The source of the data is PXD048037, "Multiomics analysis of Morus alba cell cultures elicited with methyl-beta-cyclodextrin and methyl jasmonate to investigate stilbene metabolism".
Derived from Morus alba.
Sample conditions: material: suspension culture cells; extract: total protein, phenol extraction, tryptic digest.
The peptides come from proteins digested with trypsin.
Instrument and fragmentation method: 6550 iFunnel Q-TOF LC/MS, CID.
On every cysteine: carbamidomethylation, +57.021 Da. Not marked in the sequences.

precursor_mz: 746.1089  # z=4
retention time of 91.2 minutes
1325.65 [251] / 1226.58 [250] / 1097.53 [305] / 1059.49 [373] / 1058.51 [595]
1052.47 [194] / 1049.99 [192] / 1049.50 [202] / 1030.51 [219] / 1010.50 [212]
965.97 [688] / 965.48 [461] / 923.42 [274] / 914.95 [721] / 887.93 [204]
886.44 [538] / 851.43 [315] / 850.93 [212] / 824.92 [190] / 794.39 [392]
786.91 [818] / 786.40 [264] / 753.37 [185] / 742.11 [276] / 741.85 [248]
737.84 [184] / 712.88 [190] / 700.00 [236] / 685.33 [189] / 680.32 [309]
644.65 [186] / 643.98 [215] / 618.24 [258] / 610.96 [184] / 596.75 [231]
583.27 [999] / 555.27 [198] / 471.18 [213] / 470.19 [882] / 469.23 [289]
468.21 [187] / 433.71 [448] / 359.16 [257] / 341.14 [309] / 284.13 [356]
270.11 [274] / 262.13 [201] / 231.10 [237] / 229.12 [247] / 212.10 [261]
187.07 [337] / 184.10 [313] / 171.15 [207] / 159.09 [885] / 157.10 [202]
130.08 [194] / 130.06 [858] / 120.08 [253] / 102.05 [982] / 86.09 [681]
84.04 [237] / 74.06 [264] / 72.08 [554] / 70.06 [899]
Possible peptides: unknown
Observed mass: 2980.406 Da